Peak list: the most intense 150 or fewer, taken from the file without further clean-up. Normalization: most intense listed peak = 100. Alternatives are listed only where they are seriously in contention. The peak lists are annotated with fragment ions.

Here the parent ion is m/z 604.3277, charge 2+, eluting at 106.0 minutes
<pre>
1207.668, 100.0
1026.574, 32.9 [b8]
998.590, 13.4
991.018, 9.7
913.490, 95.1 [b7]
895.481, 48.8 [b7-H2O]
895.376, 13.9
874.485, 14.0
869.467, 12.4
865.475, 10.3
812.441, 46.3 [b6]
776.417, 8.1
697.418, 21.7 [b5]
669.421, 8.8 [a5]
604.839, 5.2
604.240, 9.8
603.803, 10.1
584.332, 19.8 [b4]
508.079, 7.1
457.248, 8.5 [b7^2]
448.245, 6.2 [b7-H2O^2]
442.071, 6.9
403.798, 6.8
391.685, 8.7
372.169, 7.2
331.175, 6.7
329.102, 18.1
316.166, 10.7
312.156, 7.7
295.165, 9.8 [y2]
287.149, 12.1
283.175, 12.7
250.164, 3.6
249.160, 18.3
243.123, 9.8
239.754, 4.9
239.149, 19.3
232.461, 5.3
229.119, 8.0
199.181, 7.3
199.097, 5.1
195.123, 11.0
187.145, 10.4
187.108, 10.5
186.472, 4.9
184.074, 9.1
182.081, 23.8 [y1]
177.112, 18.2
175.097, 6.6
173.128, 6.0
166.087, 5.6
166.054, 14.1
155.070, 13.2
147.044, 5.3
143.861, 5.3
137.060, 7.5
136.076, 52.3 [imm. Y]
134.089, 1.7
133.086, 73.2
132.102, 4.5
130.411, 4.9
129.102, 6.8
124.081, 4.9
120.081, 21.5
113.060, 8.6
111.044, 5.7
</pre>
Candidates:
1) RQWLIDTLY [99%]
Modifications: none
Chemical formula: C57H86N14O15
Calculated mass: 1206.6397 Da
Precursor error: +0.9 ppm
Bonds covered: 5 of 8
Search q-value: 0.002
Protein's organism: Homo sapiens

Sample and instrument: Species of origin: Homo sapiens. Conditions of this sample: material: primary tumor tissue (colon); clinical group: colorectal adenocarcinoma; extract: HLA class I peptides (W6/32 immunoprecipitation). The peptides were analyzed without enzymatic digestion. Spectrometer: Orbitrap Ascend.